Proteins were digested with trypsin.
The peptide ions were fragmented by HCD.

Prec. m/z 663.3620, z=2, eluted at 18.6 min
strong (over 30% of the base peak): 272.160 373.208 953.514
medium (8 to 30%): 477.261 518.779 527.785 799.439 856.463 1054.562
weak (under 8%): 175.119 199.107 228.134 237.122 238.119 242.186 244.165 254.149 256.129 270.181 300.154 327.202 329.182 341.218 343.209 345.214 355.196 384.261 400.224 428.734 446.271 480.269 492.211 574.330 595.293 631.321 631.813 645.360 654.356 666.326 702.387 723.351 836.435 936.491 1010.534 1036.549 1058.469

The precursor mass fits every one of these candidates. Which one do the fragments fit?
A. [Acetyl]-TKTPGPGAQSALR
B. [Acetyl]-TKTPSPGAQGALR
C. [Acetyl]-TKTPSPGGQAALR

A, sequence [Acetyl]-TKTPGPGAQSALR. Per candidate, the matched b and y ions number 15 for A, 10 for B and 10 for C.

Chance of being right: 95%
Runners-up: TK[Acetyl]TPGPGAQSALR 5%
Peaks accounted for, taking the likeliest candidate: y10 953.51, b3 373.21, b2 272.16, y11 1054.56, y10²⁺ 477.26, y11²⁺ 527.79, y8 799.44, y9 856.46, y11-H2O²⁺ 518.78, y8²⁺ 400.22, prec-H2O²⁺ 654.36, y6 645.36, y5 574.33, y1 175.12, b3-H2O 355.20, y10-NH3 936.49, y9²⁺ 428.73, y4 446.27, y7 702.39, b2-H2O 254.15, y11-H2O 1036.55, internal-TPG-H2O 238.12, a2 244.17, internal-KTP 327.20, internal-TP 199.11, a3 345.21, internal-TPG 256.13